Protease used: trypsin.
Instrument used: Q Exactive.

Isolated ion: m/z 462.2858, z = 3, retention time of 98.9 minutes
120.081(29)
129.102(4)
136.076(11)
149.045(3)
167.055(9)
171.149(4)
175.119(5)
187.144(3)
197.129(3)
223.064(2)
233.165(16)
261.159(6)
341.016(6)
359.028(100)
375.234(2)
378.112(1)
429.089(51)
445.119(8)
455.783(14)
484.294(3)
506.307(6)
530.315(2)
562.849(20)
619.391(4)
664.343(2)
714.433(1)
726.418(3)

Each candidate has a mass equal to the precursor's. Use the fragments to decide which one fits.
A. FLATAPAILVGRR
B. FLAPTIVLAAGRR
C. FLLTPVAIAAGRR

The peptide is FLLTPVAIAAGRR (C).

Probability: 99%
Marked peaks:
175.119  y1 +R
530.315  y5
714.433  y7 +AI
455.783  y9 2+ +PV
506.307  y10 2+ +T
562.849  y11 2+ +L
619.391  y12 2+ +L
261.159  b2 +FL
233.165  a2
120.081  imm(F)